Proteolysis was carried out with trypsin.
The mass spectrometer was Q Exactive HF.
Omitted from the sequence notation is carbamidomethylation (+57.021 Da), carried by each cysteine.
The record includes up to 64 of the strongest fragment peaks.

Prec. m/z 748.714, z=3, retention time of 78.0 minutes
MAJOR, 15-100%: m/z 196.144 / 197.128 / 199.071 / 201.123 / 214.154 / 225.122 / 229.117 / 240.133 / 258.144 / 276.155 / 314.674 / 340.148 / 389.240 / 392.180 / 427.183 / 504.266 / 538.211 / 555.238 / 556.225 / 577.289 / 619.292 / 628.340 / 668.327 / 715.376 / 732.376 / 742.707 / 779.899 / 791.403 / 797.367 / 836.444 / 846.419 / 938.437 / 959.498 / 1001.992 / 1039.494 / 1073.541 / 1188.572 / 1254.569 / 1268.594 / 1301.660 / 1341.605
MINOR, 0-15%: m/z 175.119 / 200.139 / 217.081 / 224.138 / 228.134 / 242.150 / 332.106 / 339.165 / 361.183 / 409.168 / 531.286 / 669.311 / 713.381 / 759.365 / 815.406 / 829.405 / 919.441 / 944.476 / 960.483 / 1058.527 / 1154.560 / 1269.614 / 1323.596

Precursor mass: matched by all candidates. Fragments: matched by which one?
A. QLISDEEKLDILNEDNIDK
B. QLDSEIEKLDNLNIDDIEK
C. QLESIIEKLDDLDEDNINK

B fits best. b and y ions matched: 8 for A, 17 for B and 3 for C.

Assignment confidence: 0.99
Fragment ions:
- SE-H2O internal, 199.071
- NL-CO internal, 200.139
- LD-CO internal, 201.123
- a2, 214.154
- SE internal, 217.081
- b2-H2O, 224.138
- b2-NH3, 225.122
- NL internal, 228.134
- LD internal, 229.117
- b2, 242.150
- y2-H2O, 258.144
- y2, 276.155
- DSE internal, 332.106
- b3-H2O, 339.165
- b3-NH3, 340.148
- y3, 389.240
- b4-NH3, 427.183
- y4, 504.266
- b5-H2O, 555.238
- b5-NH3, 556.225
- b10-H2O 2+, 577.289
- y5, 619.292
- b6-H2O, 668.327
- b6-NH3, 669.311
- y12 2+, 715.376
- y6, 732.376
- prec-H2O 3+, 742.707
- y13 2+, 779.899
- b7-H2O, 797.367
- y14 2+, 836.444
- y7, 846.419
- b16-H2O 2+, 919.441
- y16 2+, 944.476
- y8, 959.498
- y17 2+, 1001.992
- y18 2+, 1058.527
- y9, 1073.541
- b10-NH3, 1154.560
- y10, 1188.572
- b11-NH3, 1268.594
- y11, 1301.660